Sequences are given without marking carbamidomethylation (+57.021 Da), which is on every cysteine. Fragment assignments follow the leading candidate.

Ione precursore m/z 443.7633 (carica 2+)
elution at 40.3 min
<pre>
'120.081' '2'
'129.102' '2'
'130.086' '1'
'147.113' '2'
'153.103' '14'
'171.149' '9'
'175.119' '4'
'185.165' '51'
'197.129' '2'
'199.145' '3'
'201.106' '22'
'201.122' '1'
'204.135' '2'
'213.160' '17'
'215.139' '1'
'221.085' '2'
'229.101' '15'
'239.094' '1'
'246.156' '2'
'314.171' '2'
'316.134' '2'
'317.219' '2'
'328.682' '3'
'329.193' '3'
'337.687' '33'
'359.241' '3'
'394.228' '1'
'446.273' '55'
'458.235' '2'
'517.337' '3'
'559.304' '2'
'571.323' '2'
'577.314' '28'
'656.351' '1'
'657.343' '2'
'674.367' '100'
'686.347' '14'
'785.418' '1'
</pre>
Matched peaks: y6 (674.37), y4 (446.27), a2 (185.17), y6++ (337.69), y5 (577.31), internal PM-CO (201.11), b2 (213.16), internal PM (229.10), y1 (175.12), y6-H2O++ (328.68), y3 (359.24), internal PMS (316.13), y6-NH3 (657.34), y2 (246.16), y5-H2O (559.30), internal SI (201.12), y7++ (394.23), y6-H2O (656.35)
Matches:
1) VLPMSIAR, probability 98%
Mods: none | Formula: C39H71N11O10S | Theoretical neutral mass: 885.5106 Da | Bond coverage: 7 of 7

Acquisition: The sample was obtained from Homo sapiens. Proteins were cut into peptides with trypsin. How were the ions fragmented? By HCD.